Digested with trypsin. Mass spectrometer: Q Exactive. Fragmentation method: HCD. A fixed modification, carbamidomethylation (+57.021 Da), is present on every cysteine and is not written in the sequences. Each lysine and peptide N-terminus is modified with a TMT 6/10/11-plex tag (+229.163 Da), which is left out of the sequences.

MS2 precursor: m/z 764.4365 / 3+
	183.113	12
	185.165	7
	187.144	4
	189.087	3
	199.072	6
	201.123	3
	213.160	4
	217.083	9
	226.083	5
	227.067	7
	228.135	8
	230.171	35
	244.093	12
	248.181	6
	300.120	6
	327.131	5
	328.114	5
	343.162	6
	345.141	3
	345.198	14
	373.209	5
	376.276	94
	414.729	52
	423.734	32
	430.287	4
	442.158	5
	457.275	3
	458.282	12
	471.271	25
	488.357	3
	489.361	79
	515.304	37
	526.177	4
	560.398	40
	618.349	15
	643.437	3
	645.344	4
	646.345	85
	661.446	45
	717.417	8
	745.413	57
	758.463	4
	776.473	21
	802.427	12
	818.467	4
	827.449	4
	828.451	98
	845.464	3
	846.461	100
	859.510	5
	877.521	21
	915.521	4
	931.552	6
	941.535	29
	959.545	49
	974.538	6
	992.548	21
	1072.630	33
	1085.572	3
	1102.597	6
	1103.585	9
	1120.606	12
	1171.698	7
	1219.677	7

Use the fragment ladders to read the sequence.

Neutral mass 2290.288 Da (precursor m/z 764.4365, 3+).

Starting from water plus a proton (19.018), the y series reads from the C-terminus:
y1 376.276: +357.258 = K(+229.16)
y2 489.361: +113.085 = L/I
y3 560.398: +71.037 = A
y4 661.446: +101.048 = T
y5 776.473: +115.027 = D
y6 877.521: +101.048 = T
y7 992.548: +115.027 = D
y8 1120.606: +128.058 = Q
y9 1219.677: +99.071 = V
Interval from the last y ion to the full peptide (MH+): 1071.62 = an unread stretch

With a proton (1.007) as the starting point, the b ladder from the N-terminus reads:
b1 345.198: +344.191 = D with the terminal +229.16
b2 458.282: +113.084 = L/I
b3 515.304: +57.022 = G
b4 646.345: +131.041 = M
b5 745.413: +99.068 = V
b6 846.461: +101.048 = T
b7 959.545: +113.084 = L/I
b8 1072.630: +113.085 = L/I
b9 1171.698: +99.068 = V

The matched peptide is DLGMVTILVQDTDTALK, calculated mass 2290.286 Da. Telling L from I takes more than these masses.

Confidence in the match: firm
Fragment assignments:
- y1, 376.276
- y2, 489.361
- y3, 560.398
- y4, 661.446
- y5, 776.473
- y6, 877.521
- y7, 992.548
- y8, 1120.606
- y9, 1219.677
- b1, 345.198
- b2, 458.282
- b3, 515.304
- b4, 646.345
- b5, 745.413
- b6, 846.461
- b7, 959.545
- b8, 1072.630
- b9, 1171.698
- y4-H2O, 643.437
- y5-H2O, 758.463
- y6-H2O, 859.510
- y7-H2O, 974.538
- y8-H2O, 1102.597
- y8-NH3, 1103.585
- b6-H2O, 828.451
- b7-H2O, 941.535
- a2, 430.287
- a4, 618.349
- a5, 717.417
- a6, 818.467
- a7, 931.552
- int VT-H2O, 183.113
- int LV-CO, 185.165
- int DT-CO, 189.087
- int DT-H2O, 199.072
- int VT, 201.123
- int LV, 213.160
- int DT, 217.083
- int VQ, 228.135
- int QD, 244.093
- int QDT-H2O, 327.131
- int VQD, 343.162
- int QDT, 345.141
- whole tag, 230.171